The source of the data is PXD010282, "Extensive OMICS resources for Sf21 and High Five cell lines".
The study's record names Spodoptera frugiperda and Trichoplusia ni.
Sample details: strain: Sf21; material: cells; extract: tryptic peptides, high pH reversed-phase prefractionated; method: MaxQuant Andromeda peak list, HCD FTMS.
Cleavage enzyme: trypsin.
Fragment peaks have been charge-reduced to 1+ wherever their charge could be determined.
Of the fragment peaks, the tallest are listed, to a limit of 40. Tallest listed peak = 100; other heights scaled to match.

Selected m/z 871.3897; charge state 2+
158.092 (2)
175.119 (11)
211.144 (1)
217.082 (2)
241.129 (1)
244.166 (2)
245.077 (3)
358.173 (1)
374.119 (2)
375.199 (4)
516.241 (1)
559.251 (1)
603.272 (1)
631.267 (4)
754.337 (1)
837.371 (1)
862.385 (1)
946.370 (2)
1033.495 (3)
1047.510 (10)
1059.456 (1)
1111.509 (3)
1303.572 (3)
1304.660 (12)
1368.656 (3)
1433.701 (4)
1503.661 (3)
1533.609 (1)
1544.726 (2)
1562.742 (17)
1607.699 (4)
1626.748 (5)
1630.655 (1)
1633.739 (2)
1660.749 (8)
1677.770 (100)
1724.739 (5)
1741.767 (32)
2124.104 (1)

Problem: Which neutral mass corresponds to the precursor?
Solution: The expression (m/z − 1.00728) × 2 evaluates to 1740.765 Da.

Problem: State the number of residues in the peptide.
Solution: 14 amino acid residues.

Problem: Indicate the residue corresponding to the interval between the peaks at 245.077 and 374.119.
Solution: Gap 129.042: glutamate (E), residue mass 129.043.

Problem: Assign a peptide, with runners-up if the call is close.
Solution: DEETRPLM(ox)YSEAER 99%

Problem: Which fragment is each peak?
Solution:
158.09,y1-NH3
175.12,y1
217.08,a2
245.08,b2
358.17,y3-NH3
374.12,b3
375.20,y3
603.27,a5
631.27,b5
754.34,y6
837.37,y7-CH4SO
862.39,prec-H2O²⁺
1047.51,y9-CH4SO
1111.51,y9
1303.57,b11-CH4SO
1304.66,y11-CH4SO
1368.66,y11
1433.70,y12-CH4SO
1503.66,b13-CH4SO
1562.74,y13-CH4SO
1626.75,y13
1741.77,prec

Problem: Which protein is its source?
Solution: Baculoviral IAP repeat-containing protein 6 isoform X1 (LOC118275459, A0A9R0DQ71, Spodoptera frugiperda), residues 217 to 230 (not unique: other genes encoding it, 2).

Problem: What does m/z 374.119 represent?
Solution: Ion: b3. m/z: 374.119. Corresponds to the first 3 residues (DEE), charge 1+.